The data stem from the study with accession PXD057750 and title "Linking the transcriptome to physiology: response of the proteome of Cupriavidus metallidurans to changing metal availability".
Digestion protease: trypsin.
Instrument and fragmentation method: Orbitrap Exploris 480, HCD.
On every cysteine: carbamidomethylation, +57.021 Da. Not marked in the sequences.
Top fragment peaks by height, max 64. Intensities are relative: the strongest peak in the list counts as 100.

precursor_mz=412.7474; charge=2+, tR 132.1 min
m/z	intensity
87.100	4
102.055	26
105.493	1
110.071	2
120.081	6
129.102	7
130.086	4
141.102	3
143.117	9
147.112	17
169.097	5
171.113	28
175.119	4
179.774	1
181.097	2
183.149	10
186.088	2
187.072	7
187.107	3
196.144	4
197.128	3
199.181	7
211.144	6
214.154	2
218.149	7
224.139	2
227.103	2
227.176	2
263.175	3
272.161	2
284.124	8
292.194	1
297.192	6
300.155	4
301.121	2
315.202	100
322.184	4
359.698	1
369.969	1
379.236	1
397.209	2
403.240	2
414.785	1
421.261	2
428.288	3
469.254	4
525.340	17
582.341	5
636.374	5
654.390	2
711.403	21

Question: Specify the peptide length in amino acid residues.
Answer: Residue count: 8.

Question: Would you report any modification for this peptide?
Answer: Negative.

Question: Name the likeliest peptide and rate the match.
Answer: LGEPIPAK (0.99)

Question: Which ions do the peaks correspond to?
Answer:
Imm-E 102.06
y1-H2O 129.10
y1-NH3 130.09
internal PA-CO 141.10
a2 143.12
y1 147.11
internal PA 169.10
b2 171.11
internal PI-CO 183.15
internal GE 187.07
internal PI 211.14
y2 218.15
internal EP 227.10
y5++ 263.18
a3 272.16
internal GEP 284.12
y3-H2O 297.19
b3 300.16
y3 315.20
internal PIPA 379.24
b4 397.21
y4 428.29
y5 525.34
y6-H2O 636.37
y7 711.40

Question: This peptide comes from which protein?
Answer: Phosphoribosylaminoimidazole-succinocarboxamide synthase (purC, Q1LR36), residues 47 to 54.

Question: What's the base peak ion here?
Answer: You are looking at y3 at m/z 315.202, which corresponds to the last 3 residues (PAK), charge 1+.

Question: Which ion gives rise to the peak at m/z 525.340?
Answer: The peak at m/z 525.340 belongs to y5, i.e. the last 5 residues (PIPAK), charge 1+.